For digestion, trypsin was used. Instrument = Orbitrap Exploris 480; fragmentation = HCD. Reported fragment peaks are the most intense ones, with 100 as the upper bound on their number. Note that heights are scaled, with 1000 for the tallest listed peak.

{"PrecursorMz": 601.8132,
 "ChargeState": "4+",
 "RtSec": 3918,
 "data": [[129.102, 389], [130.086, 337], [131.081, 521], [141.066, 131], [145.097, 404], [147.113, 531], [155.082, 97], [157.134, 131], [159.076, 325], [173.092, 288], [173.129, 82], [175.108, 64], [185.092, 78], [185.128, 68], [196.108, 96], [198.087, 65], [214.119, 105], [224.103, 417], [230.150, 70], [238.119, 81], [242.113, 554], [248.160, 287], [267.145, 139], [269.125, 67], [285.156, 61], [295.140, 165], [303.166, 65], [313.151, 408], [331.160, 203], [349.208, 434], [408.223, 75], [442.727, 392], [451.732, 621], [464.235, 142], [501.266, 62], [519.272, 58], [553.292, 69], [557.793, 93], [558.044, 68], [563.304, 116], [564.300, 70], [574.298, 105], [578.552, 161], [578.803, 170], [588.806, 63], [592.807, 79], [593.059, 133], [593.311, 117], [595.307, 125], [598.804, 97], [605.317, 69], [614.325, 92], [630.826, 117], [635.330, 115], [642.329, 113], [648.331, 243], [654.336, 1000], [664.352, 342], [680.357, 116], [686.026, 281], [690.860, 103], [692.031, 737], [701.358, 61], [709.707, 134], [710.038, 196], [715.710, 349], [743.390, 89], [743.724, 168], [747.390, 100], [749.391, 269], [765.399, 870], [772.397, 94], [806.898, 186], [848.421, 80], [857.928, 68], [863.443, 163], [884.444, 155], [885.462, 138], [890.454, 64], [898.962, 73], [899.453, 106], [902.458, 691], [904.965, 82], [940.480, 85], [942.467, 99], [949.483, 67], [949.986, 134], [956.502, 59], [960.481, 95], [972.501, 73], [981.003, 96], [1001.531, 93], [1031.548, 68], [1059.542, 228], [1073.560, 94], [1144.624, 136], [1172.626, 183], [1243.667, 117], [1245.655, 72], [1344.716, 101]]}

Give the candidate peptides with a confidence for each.
GTTAIGTARDTVASTVHTTVDTTK (prob. 99%)

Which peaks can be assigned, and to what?
654.336 (y19+++) | 765.399 (y7+) | 692.031 (y20+++) | 902.458 (y8+) | 451.732 (y8++) | 242.113 (b3-H2O+) | 147.113 (y1+) | 131.081 (a2+) | 349.208 (y3+) | 313.151 (b4-H2O+) | 145.097 (internal TA-CO) | 442.727 (y8-H2O++) | 129.102 (y1-H2O+) | 715.710 (y21+++) | 664.352 (y6+) | 130.086 (y1-NH3+) | 159.076 (b2+) | 173.092 (internal TA) | 248.160 (y2+) | 749.391 (y22+++) | 331.160 (b4+) | 884.444 (y8-H2O+) | 464.235 (y4+) | 141.066 (b2-H2O+) | 157.134 (internal AI-CO) | 595.307 (y11++) | 630.826 (y12++) | 680.357 (y13++) | 563.304 (y5+) | 635.330 (y18+++) | 747.390 (y7-H2O+) | 155.082 (internal TA-H2O) | 981.003 (y19++) | 1001.531 (y9+) | 230.150 (y2-H2O+) | 185.128 (internal AI) | 857.928 (y16-NH3++) | 303.166 (a4+) | 175.108 (y3++) | 501.266 (b6+)

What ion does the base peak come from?
Ion: y19+++. m/z: 654.336. Corresponds to the last 19 residues (GTARDTVASTVHTTVDTTK), charge 3+.

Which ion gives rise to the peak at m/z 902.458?
That's y8+ at m/z 902.458, in other words the last 8 residues (HTTVDTTK), charge 1+.